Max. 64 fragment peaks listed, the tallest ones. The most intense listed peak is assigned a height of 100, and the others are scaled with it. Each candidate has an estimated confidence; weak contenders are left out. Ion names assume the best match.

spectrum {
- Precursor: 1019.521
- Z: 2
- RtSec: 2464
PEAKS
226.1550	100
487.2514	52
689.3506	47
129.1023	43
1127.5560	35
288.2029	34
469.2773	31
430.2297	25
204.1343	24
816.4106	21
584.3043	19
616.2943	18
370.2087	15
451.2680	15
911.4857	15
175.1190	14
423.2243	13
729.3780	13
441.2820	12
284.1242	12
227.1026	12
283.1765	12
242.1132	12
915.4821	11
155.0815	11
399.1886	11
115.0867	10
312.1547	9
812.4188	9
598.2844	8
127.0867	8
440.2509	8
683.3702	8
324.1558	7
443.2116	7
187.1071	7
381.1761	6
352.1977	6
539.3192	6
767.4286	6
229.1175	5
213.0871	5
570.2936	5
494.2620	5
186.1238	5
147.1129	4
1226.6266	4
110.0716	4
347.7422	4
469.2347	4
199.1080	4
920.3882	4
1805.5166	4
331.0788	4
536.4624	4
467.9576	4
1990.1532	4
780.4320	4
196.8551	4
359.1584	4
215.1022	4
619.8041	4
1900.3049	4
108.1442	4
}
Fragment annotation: y1 +K at 147.1129; y2 +G at 204.1343; y4 +PE at 430.2297; y5 +G at 487.2514; y6 +E at 616.2943; y7 +L at 729.3780; y8 +S at 816.4106; y9 +V at 915.4821; y11 +PD at 1127.5560; y12 +V at 1226.6266; b3 +SGP at 242.1132; b4 +K at 370.2087; b5 +V at 469.2773; b6 +D at 584.3043; b7 +V at 683.3702; b8 +E at 812.4188; b9 +V at 911.4857; y1-H2O at 129.1023; y2-H2O at 186.1238; y2-NH3 at 187.1071; y6-H2O at 598.2844; b4-H2O at 352.1977; b5-H2O at 451.2680; a5 at 441.2820; int GP-CO at 127.0867; int GP at 155.0815; int PE-CO at 199.1080; int PD at 213.0871; int VD at 215.1022; int PK at 226.1550; int PE at 227.1026; int VE at 229.1175; int GPK at 283.1765; int EGP at 284.1242; int VPD at 312.1547; int PDVS at 399.1886; int PKVD at 440.2509; int VDVE at 443.2116; int PKVDV at 539.3192
Rank 1: SGPKVDVEVPDVSLEGPEGK (almost certain, 99%)
Modifications: none | Calculated mass: 2037.0266 Da | Matched intensity: 75% | Protein: Neuroblast differentiation-associated protein AHNAK (AHNAK, Q09666) | Species: Homo sapiens

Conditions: Taxonomy: Homo sapiens. Sample conditions: clinical group: histologically normal; time: adult; material: B cells; extract: basic reversed-phase peptide fractionation; method: basic reversed-phase fractionation, LTQ Orbitrap Velos; fraction: 20. Precursors were fragmented using HCD.